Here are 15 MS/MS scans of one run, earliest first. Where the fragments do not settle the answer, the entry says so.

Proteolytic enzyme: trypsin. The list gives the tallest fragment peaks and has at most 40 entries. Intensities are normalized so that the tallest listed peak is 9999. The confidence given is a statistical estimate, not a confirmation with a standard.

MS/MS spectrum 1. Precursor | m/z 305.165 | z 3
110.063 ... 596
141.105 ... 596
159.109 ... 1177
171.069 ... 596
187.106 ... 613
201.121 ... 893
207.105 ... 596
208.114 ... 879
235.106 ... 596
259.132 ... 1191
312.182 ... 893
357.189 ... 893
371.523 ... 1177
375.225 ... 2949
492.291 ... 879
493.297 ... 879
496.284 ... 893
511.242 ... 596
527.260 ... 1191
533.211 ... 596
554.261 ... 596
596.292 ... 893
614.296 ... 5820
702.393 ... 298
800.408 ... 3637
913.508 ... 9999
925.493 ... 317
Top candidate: LSVSSQHR
Confidence in the match: 99%
Mods: none
Bonds covered: 5 of 7
Neutral mass: 912.473 Da
Fragment ions:
110.063 ... 596 <unknown>
141.105 ... 596 <unknown>
159.109 ... 1177 <unknown>
171.069 ... 596 <unknown>
187.106 ... 613 <unknown>
201.121 ... 893 <b2>
207.105 ... 596 <unknown>
208.114 ... 879 <unknown>
235.106 ... 596 <unknown>
259.132 ... 1191 <unknown>
312.182 ... 893 <y2>
357.189 ... 893 <y6(2+)>
371.523 ... 1177 <unknown>
375.225 ... 2949 <unknown>
492.291 ... 879 <unknown>
493.297 ... 879 <unknown>
496.284 ... 893 <unknown>
511.242 ... 596 <unknown>
527.260 ... 1191 <y4>
533.211 ... 596 <unknown>
554.261 ... 596 <unknown>
596.292 ... 893 <y5-H2O>
614.296 ... 5820 <y5>
702.393 ... 298 <unknown>
800.408 ... 3637 <y7>
913.508 ... 9999 <unknown>
925.493 ... 317 <unknown>

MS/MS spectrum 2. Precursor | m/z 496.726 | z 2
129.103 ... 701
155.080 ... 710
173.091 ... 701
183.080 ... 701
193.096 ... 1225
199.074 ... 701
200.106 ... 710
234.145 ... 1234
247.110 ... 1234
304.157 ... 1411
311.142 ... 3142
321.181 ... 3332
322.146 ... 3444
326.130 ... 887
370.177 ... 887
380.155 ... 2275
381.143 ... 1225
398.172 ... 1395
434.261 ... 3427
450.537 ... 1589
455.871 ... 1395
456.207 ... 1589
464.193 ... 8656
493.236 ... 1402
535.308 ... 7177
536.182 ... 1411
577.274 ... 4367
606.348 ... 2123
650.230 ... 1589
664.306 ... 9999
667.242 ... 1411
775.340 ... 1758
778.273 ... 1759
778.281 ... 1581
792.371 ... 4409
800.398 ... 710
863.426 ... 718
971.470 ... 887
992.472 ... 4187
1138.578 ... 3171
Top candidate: no peptide assigned
Neutral mass: 991.437 Da

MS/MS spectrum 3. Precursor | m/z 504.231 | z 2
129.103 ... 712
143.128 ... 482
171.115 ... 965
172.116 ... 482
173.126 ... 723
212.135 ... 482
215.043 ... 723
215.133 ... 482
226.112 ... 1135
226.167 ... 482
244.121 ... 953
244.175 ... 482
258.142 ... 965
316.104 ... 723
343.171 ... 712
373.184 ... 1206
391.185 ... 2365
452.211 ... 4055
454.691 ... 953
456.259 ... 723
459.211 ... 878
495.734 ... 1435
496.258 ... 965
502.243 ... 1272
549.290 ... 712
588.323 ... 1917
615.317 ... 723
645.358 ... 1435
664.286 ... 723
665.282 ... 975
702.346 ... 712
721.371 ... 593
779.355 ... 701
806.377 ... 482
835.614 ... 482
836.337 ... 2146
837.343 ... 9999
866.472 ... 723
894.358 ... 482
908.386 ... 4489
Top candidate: VAC[Carbamidomethyl]QASSER
Confidence in the match: 45%
Next best: VAGDC[Carbamidomethyl]LDEK picked at isotope +1 10%
Another sequence also explains some of the peaks.
Neutral mass: 1006.447 Da
Fragment ions, taking the likeliest candidate:
129.103 ... 712 <unknown>
143.128 ... 482 <unknown>
171.115 ... 965 <b2>
172.116 ... 482 <unknown>
173.126 ... 723 <unknown>
212.135 ... 482 <unknown>
215.043 ... 723 <unknown>
215.133 ... 482 <unknown>
226.112 ... 1135 <unknown>
226.167 ... 482 <unknown>
244.121 ... 953 <unknown>
244.175 ... 482 <unknown>
258.142 ... 965 <unknown>
316.104 ... 723 <unknown>
343.171 ... 712 <unknown>
373.184 ... 1206 <y3-H2O>
391.185 ... 2365 <y3>
452.211 ... 4055 <unknown>
454.691 ... 953 <y8(2+)>
456.259 ... 723 <unknown>
459.211 ... 878 <b4>
495.734 ... 1435 <prec-NH3(2+)>
496.258 ... 965 <unknown>
502.243 ... 1272 <unknown>
549.290 ... 712 <unknown>
588.323 ... 1917 <unknown>
615.317 ... 723 <unknown>
645.358 ... 1435 <unknown>
664.286 ... 723 <unknown>
665.282 ... 975 <unknown>
702.346 ... 712 <unknown>
721.371 ... 593 <unknown>
779.355 ... 701 <unknown>
806.377 ... 482 <unknown>
835.614 ... 482 <unknown>
836.337 ... 2146 <unknown>
837.343 ... 9999 <y7>
866.472 ... 723 <unknown>
894.358 ... 482 <unknown>
908.386 ... 4489 <y8>

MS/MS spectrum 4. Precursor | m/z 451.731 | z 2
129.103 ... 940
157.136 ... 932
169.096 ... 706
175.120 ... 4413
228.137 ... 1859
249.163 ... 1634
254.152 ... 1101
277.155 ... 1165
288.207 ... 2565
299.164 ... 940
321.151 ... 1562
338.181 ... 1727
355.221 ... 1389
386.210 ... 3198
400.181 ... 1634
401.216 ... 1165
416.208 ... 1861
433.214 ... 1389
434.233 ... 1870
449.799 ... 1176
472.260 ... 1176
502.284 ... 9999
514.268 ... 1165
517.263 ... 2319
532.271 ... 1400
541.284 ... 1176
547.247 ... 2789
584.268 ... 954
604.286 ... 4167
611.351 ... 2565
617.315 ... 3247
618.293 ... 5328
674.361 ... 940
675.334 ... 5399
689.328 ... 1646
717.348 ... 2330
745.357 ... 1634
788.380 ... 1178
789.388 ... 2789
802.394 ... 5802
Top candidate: LNASMGPGR
Confidence in the match: 90%
Mods: none
Bonds covered: 6 of 8
Neutral mass: 901.447 Da
Fragment ions:
129.103 ... 940 <unknown>
157.136 ... 932 <unknown>
169.096 ... 706 <unknown>
175.120 ... 4413 <y1>
228.137 ... 1859 <b2>
249.163 ... 1634 <unknown>
254.152 ... 1101 <unknown>
277.155 ... 1165 <unknown>
288.207 ... 2565 <unknown>
299.164 ... 940 <b3>
321.151 ... 1562 <unknown>
338.181 ... 1727 <y7(2+)>
355.221 ... 1389 <unknown>
386.210 ... 3198 <b4>
400.181 ... 1634 <unknown>
401.216 ... 1165 <unknown>
416.208 ... 1861 <unknown>
433.214 ... 1389 <unknown>
434.233 ... 1870 <unknown>
449.799 ... 1176 <unknown>
472.260 ... 1176 <unknown>
502.284 ... 9999 <unknown>
514.268 ... 1165 <unknown>
517.263 ... 2319 <b5>
532.271 ... 1400 <unknown>
541.284 ... 1176 <unknown>
547.247 ... 2789 <unknown>
584.268 ... 954 <unknown>
604.286 ... 4167 <y6>
611.351 ... 2565 <unknown>
617.315 ... 3247 <unknown>
618.293 ... 5328 <unknown>
674.361 ... 940 <unknown>
675.334 ... 5399 <y7>
689.328 ... 1646 <unknown>
717.348 ... 2330 <unknown>
745.357 ... 1634 <unknown>
788.380 ... 1178 <unknown>
789.388 ... 2789 <y8>
802.394 ... 5802 <unknown>

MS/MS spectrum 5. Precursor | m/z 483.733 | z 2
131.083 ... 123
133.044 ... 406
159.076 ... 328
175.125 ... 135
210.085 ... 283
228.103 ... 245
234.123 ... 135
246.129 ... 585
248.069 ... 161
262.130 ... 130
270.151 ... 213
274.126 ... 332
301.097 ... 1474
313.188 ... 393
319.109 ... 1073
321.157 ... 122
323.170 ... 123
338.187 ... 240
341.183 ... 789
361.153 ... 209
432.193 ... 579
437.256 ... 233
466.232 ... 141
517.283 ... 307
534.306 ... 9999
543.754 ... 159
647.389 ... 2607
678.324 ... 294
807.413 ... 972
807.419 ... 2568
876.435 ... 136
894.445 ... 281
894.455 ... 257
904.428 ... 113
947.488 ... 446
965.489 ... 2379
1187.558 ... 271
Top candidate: no confident match
Neutral mass: 965.451 Da

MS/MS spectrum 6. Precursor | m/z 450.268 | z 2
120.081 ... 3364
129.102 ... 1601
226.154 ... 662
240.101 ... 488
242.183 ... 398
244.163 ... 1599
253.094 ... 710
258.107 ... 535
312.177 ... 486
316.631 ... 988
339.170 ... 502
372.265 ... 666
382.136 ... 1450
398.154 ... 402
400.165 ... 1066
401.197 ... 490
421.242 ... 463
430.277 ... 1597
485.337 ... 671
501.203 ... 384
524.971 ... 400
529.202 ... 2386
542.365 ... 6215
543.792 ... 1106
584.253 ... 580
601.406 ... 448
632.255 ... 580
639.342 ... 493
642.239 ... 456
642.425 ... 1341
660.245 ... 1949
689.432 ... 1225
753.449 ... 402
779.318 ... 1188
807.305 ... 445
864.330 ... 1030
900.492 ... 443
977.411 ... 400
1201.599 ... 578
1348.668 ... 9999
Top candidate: KPQSSKPK
Confidence in the match: 85%
Mods: none
Bonds covered: 4 of 7
Neutral mass: 898.521 Da
Fragment ions:
120.081 ... 3364 <unknown>
129.102 ... 1601 <y1-H2O>
226.154 ... 662 <b2>
240.101 ... 488 <unknown>
242.183 ... 398 <unknown>
244.163 ... 1599 <y2>
253.094 ... 710 <unknown>
258.107 ... 535 <unknown>
312.177 ... 486 <unknown>
316.631 ... 988 <unknown>
339.170 ... 502 <unknown>
372.265 ... 666 <y3>
382.136 ... 1450 <unknown>
398.154 ... 402 <unknown>
400.165 ... 1066 <unknown>
401.197 ... 490 <unknown>
421.242 ... 463 <unknown>
430.277 ... 1597 <unknown>
485.337 ... 671 <unknown>
501.203 ... 384 <unknown>
524.971 ... 400 <unknown>
529.202 ... 2386 <unknown>
542.365 ... 6215 <unknown>
543.792 ... 1106 <unknown>
584.253 ... 580 <unknown>
601.406 ... 448 <unknown>
632.255 ... 580 <unknown>
639.342 ... 493 <b6-NH3>
642.239 ... 456 <unknown>
642.425 ... 1341 <unknown>
660.245 ... 1949 <unknown>
689.432 ... 1225 <unknown>
753.449 ... 402 <b7>
779.318 ... 1188 <unknown>
807.305 ... 445 <unknown>
864.330 ... 1030 <unknown>
900.492 ... 443 <unknown>
977.411 ... 400 <unknown>
1201.599 ... 578 <unknown>
1348.668 ... 9999 <unknown>
Likely also present: FDHEMFGLKPK (3+), giving b3 400.165, b4 529.202, y5 542.365, b5 660.245, y6 689.432, b6 807.305, b7 864.330, b8 977.411, y10 1201.599

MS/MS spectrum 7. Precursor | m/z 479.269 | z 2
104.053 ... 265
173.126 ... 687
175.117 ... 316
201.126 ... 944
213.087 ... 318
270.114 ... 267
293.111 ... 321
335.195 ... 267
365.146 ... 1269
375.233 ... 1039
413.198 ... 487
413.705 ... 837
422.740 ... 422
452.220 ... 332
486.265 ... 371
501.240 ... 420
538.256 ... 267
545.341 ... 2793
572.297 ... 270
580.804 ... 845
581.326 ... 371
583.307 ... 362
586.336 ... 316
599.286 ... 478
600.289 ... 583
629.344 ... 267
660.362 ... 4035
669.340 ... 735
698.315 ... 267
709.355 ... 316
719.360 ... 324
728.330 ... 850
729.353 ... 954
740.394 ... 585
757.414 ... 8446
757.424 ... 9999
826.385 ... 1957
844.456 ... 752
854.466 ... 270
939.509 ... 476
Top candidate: LSPDGLTVR
Confidence in the match: 99%
Mods: none
Bonds covered: 6 of 8
Neutral mass: 956.523 Da
Fragment ions:
104.053 ... 265 <unknown>
173.126 ... 687 <a2>
175.117 ... 316 <y1>
201.126 ... 944 <b2>
213.087 ... 318 <int(PD)>
270.114 ... 267 <unknown>
293.111 ... 321 <unknown>
335.195 ... 267 <unknown>
365.146 ... 1269 <unknown>
375.233 ... 1039 <y3>
413.198 ... 487 <b4>
413.705 ... 837 <unknown>
422.740 ... 422 <y8(2+)>
452.220 ... 332 <b5-H2O>
486.265 ... 371 <unknown>
501.240 ... 420 <unknown>
538.256 ... 267 <unknown>
545.341 ... 2793 <y5>
572.297 ... 270 <unknown>
580.804 ... 845 <unknown>
581.326 ... 371 <unknown>
583.307 ... 362 <b6>
586.336 ... 316 <unknown>
599.286 ... 478 <unknown>
600.289 ... 583 <unknown>
629.344 ... 267 <unknown>
660.362 ... 4035 <y6>
669.340 ... 735 <unknown>
698.315 ... 267 <unknown>
709.355 ... 316 <unknown>
719.360 ... 324 <unknown>
728.330 ... 850 <unknown>
729.353 ... 954 <unknown>
740.394 ... 585 <y7-NH3>
757.414 ... 8446 <unknown>
757.424 ... 9999 <y7>
826.385 ... 1957 <unknown>
844.456 ... 752 <y8>
854.466 ... 270 <unknown>
939.509 ... 476 <unknown>

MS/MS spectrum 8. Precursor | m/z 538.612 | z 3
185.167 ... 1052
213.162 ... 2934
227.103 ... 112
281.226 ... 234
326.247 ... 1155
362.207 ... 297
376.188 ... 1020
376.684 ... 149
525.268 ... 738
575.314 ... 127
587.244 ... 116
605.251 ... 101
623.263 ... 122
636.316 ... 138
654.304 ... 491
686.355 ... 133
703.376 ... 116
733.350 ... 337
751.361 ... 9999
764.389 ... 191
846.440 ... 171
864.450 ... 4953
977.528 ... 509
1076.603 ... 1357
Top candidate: GHILVDEFQNTNVK
Confidence in the match: 30%
Next best: GHIIVDEFQNTNVK 30%
These differ only by I and L, which have the same mass.
Neutral mass: 1612.814 Da
Fragment ions, taking the likeliest candidate:
185.167 ... 1052 <unknown>
213.162 ... 2934 <unknown>
227.103 ... 112 <unknown>
281.226 ... 234 <unknown>
326.247 ... 1155 <unknown>
362.207 ... 297 <unknown>
376.188 ... 1020 <unknown>
376.684 ... 149 <unknown>
525.268 ... 738 <unknown>
575.314 ... 127 <y5>
587.244 ... 116 <unknown>
605.251 ... 101 <unknown>
623.263 ... 122 <unknown>
636.316 ... 138 <unknown>
654.304 ... 491 <unknown>
686.355 ... 133 <y6-NH3>
703.376 ... 116 <y6>
733.350 ... 337 <unknown>
751.361 ... 9999 <unknown>
764.389 ... 191 <b7>
846.440 ... 171 <unknown>
864.450 ... 4953 <unknown>
977.528 ... 509 <unknown>
1076.603 ... 1357 <unknown>

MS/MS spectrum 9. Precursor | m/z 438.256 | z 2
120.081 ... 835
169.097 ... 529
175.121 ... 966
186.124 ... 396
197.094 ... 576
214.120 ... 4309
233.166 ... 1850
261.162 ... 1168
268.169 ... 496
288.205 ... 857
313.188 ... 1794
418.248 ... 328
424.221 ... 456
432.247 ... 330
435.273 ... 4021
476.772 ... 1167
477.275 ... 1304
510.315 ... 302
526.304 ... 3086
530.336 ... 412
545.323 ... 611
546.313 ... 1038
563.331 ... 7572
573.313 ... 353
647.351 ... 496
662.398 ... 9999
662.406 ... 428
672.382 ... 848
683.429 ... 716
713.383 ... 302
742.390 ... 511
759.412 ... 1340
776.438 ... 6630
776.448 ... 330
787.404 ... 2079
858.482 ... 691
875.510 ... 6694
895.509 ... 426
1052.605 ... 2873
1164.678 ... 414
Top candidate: VNVQFLR
Confidence in the match: 99%
Mods: none
Bonds covered: 6 of 6
Neutral mass: 874.497 Da
Fragment ions:
120.081 ... 835 <F immonium>
169.097 ... 529 <unknown>
175.121 ... 966 <y1>
186.124 ... 396 <a2>
197.094 ... 576 <b2-NH3>
214.120 ... 4309 <b2>
233.166 ... 1850 <int(FL-CO)>
261.162 ... 1168 <int(FL)>
268.169 ... 496 <unknown>
288.205 ... 857 <y2>
313.188 ... 1794 <b3>
418.248 ... 328 <y3-NH3>
424.221 ... 456 <b4-NH3>
432.247 ... 330 <unknown>
435.273 ... 4021 <y3>
476.772 ... 1167 <unknown>
477.275 ... 1304 <unknown>
510.315 ... 302 <unknown>
526.304 ... 3086 <unknown>
530.336 ... 412 <unknown>
545.323 ... 611 <y4-H2O>
546.313 ... 1038 <unknown>
563.331 ... 7572 <y4>
573.313 ... 353 <unknown>
647.351 ... 496 <unknown>
662.398 ... 9999 <y5>
662.406 ... 428 <unknown>
672.382 ... 848 <unknown>
683.429 ... 716 <unknown>
713.383 ... 302 <unknown>
742.390 ... 511 <unknown>
759.412 ... 1340 <y6-NH3>
776.438 ... 6630 <y6>
776.448 ... 330 <unknown>
787.404 ... 2079 <unknown>
858.482 ... 691 <unknown>
875.510 ... 6694 <prec>
895.509 ... 426 <unknown>
1052.605 ... 2873 <unknown>
1164.678 ... 414 <unknown>

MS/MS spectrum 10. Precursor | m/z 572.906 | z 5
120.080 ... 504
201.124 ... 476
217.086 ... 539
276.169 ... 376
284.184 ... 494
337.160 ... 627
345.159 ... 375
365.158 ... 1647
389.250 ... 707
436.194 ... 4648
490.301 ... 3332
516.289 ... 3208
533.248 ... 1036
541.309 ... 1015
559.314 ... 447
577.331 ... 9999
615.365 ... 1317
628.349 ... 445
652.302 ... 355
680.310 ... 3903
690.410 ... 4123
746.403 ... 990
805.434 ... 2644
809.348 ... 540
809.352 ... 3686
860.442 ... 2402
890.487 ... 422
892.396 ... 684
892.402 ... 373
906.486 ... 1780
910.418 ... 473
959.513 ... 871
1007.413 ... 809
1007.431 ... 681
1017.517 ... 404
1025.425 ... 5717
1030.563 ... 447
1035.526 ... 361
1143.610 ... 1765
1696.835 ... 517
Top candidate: no reliable match
Neutral mass: 2859.494 Da

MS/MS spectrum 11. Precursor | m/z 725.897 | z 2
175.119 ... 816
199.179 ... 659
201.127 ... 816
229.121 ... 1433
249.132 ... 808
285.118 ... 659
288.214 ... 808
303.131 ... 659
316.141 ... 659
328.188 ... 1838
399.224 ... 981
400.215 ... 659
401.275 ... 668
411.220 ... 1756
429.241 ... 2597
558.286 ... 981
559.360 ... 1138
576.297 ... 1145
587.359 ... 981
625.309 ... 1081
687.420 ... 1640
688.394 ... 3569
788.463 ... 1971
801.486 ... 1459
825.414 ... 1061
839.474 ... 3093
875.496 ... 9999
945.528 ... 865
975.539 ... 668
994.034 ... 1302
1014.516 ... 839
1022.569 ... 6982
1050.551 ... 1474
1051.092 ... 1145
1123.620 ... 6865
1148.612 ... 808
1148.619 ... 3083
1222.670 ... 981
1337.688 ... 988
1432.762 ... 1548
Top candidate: LDVTFSTQSALLR
Confidence in the match: 99%
Mods: none
Bonds covered: 11 of 12
Neutral mass: 1449.779 Da
Fragment ions:
175.119 ... 816 <y1>
199.179 ... 659 <unknown>
201.127 ... 816 <a2>
229.121 ... 1433 <b2>
249.132 ... 808 <unknown>
285.118 ... 659 <unknown>
288.214 ... 808 <y2>
303.131 ... 659 <unknown>
316.141 ... 659 <unknown>
328.188 ... 1838 <b3>
399.224 ... 981 <unknown>
400.215 ... 659 <int(QSAL)>
401.275 ... 668 <y3>
411.220 ... 1756 <b4-H2O>
429.241 ... 2597 <b4>
558.286 ... 981 <b5-H2O>
559.360 ... 1138 <y5>
576.297 ... 1145 <b5>
587.359 ... 981 <unknown>
625.309 ... 1081 <unknown>
687.420 ... 1640 <y6>
688.394 ... 3569 <unknown>
788.463 ... 1971 <y7>
801.486 ... 1459 <unknown>
825.414 ... 1061 <unknown>
839.474 ... 3093 <unknown>
875.496 ... 9999 <y8>
945.528 ... 865 <unknown>
975.539 ... 668 <unknown>
994.034 ... 1302 <unknown>
1014.516 ... 839 <unknown>
1022.569 ... 6982 <y9>
1050.551 ... 1474 <b10>
1051.092 ... 1145 <unknown>
1123.620 ... 6865 <y10>
1148.612 ... 808 <unknown>
1148.619 ... 3083 <unknown>
1222.670 ... 981 <y11>
1337.688 ... 988 <y12>
1432.762 ... 1548 <unknown>

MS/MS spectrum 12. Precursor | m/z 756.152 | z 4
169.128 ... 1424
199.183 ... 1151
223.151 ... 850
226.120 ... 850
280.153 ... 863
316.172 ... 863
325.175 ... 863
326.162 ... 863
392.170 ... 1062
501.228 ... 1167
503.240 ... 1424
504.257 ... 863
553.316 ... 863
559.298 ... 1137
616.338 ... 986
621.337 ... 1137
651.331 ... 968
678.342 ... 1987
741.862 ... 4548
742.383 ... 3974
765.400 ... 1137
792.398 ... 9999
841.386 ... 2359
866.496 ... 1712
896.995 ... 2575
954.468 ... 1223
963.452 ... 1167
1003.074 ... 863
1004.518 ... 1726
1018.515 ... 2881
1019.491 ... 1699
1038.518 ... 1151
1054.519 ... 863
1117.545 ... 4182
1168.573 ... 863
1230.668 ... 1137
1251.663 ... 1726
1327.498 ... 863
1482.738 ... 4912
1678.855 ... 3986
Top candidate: none found
Neutral mass: 3020.579 Da

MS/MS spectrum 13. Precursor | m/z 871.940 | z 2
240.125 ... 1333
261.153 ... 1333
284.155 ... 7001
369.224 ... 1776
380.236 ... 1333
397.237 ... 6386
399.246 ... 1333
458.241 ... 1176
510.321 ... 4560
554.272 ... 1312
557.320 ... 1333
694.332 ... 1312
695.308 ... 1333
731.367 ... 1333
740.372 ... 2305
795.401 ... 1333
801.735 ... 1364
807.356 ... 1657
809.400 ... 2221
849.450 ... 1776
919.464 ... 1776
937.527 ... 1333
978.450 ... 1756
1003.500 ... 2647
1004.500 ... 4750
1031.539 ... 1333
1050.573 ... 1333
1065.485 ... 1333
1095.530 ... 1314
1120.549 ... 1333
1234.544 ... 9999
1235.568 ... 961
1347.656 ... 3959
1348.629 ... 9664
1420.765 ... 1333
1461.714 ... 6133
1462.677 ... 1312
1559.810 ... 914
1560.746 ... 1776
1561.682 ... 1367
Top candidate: SPVLLDDPVLC[Carbamidomethyl]AMANK
Confidence in the match: 90%
Mods: carbamidomethylation on C11
Bonds covered: 6 of 15
Neutral mass: 1741.865 Da
Fragment ions:
240.125 ... 1333 <unknown>
261.153 ... 1333 <y2>
284.155 ... 7001 <b3>
369.224 ... 1776 <unknown>
380.236 ... 1333 <unknown>
397.237 ... 6386 <b4>
399.246 ... 1333 <unknown>
458.241 ... 1176 <unknown>
510.321 ... 4560 <b5>
554.272 ... 1312 <unknown>
557.320 ... 1333 <unknown>
694.332 ... 1312 <unknown>
695.308 ... 1333 <unknown>
731.367 ... 1333 <unknown>
740.372 ... 2305 <b7>
795.401 ... 1333 <unknown>
801.735 ... 1364 <unknown>
807.356 ... 1657 <y7>
809.400 ... 2221 <unknown>
849.450 ... 1776 <unknown>
919.464 ... 1776 <unknown>
937.527 ... 1333 <unknown>
978.450 ... 1756 <unknown>
1003.500 ... 2647 <y9>
1004.500 ... 4750 <unknown>
1031.539 ... 1333 <b10-H2O>
1050.573 ... 1333 <unknown>
1065.485 ... 1333 <unknown>
1095.530 ... 1314 <unknown>
1120.549 ... 1333 <unknown>
1234.544 ... 9999 <unknown>
1235.568 ... 961 <unknown>
1347.656 ... 3959 <unknown>
1348.629 ... 9664 <unknown>
1420.765 ... 1333 <unknown>
1461.714 ... 6133 <unknown>
1462.677 ... 1312 <unknown>
1559.810 ... 914 <unknown>
1560.746 ... 1776 <unknown>
1561.682 ... 1367 <unknown>

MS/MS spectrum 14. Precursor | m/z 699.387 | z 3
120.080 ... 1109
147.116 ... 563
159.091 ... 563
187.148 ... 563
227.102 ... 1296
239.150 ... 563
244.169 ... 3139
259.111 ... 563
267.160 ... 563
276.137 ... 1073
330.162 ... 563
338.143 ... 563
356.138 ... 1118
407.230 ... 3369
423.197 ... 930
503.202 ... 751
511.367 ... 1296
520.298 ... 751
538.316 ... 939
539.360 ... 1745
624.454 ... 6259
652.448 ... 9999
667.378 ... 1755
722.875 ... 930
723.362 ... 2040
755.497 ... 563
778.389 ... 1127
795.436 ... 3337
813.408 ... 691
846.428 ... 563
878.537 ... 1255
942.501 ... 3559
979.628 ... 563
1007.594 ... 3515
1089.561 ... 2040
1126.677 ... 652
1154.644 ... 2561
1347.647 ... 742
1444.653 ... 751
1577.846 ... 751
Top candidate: VRLGLIPEEFFQFLYPK
Confidence in the match: 99%
Mods: none
Bonds covered: 12 of 16
Neutral mass: 2095.139 Da
Fragment ions:
120.080 ... 1109 <b2-NH3(2+)>
147.116 ... 563 <y1>
159.091 ... 563 <unknown>
187.148 ... 563 <unknown>
227.102 ... 1296 <int(PE)>
239.150 ... 563 <b2-NH3>
244.169 ... 3139 <y2>
259.111 ... 563 <unknown>
267.160 ... 563 <unknown>
276.137 ... 1073 <int(FQ)>
330.162 ... 563 <unknown>
338.143 ... 563 <unknown>
356.138 ... 1118 <int(PEE)>
407.230 ... 3369 <y3>
423.197 ... 930 <int(FFQ)>
503.202 ... 751 <unknown>
511.367 ... 1296 <a5>
520.298 ... 751 <y4>
538.316 ... 939 <unknown>
539.360 ... 1745 <b5>
624.454 ... 6259 <a6>
652.448 ... 9999 <b6>
667.378 ... 1755 <y5>
722.875 ... 930 <y11(2+)>
723.362 ... 2040 <unknown>
755.497 ... 563 <unknown>
778.389 ... 1127 <y6-NH3>
795.436 ... 3337 <y6>
813.408 ... 691 <unknown>
846.428 ... 563 <unknown>
878.537 ... 1255 <b8>
942.501 ... 3559 <y7>
979.628 ... 563 <unknown>
1007.594 ... 3515 <b9>
1089.561 ... 2040 <y8>
1126.677 ... 652 <unknown>
1154.644 ... 2561 <b10>
1347.647 ... 742 <y10>
1444.653 ... 751 <unknown>
1577.846 ... 751 <unknown>

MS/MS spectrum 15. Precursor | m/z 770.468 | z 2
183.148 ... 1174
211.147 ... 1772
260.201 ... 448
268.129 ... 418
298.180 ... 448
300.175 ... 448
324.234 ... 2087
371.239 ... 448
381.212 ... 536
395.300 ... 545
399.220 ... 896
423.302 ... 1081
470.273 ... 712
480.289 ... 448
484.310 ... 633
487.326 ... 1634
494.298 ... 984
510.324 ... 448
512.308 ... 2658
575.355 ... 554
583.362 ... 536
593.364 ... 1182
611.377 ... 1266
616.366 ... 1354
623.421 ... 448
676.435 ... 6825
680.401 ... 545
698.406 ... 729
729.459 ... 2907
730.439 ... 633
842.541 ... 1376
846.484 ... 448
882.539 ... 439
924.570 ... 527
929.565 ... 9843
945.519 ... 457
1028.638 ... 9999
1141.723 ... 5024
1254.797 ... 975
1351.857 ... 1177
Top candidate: TSPLLVSLIENILK
Confidence in the match: 99%
Mods: none
Bonds covered: 10 of 13
Neutral mass: 1538.921 Da
Fragment ions:
183.148 ... 1174 <int(PL-CO)>
211.147 ... 1772 <int(PL)>
260.201 ... 448 <y2>
268.129 ... 418 <b3-H2O>
298.180 ... 448 <int(SPL)>
300.175 ... 448 <unknown>
324.234 ... 2087 <int(PLL)>
371.239 ... 448 <unknown>
381.212 ... 536 <b4-H2O>
395.300 ... 545 <unknown>
399.220 ... 896 <b4>
423.302 ... 1081 <int(PLLV)>
470.273 ... 712 <unknown>
480.289 ... 448 <unknown>
484.310 ... 633 <a5>
487.326 ... 1634 <y4>
494.298 ... 984 <b5-H2O>
510.324 ... 448 <int(PLLVS)>
512.308 ... 2658 <b5>
575.355 ... 554 <unknown>
583.362 ... 536 <unknown>
593.364 ... 1182 <b6-H2O>
611.377 ... 1266 <b6>
616.366 ... 1354 <y5>
623.421 ... 448 <int(PLLVSL)>
676.435 ... 6825 <y12(2+)>
680.401 ... 545 <b7-H2O>
698.406 ... 729 <b7>
729.459 ... 2907 <y6>
730.439 ... 633 <unknown>
842.541 ... 1376 <y7>
846.484 ... 448 <unknown>
882.539 ... 439 <unknown>
924.570 ... 527 <b9>
929.565 ... 9843 <y8>
945.519 ... 457 <unknown>
1028.638 ... 9999 <y9>
1141.723 ... 5024 <y10>
1254.797 ... 975 <y11>
1351.857 ... 1177 <y12>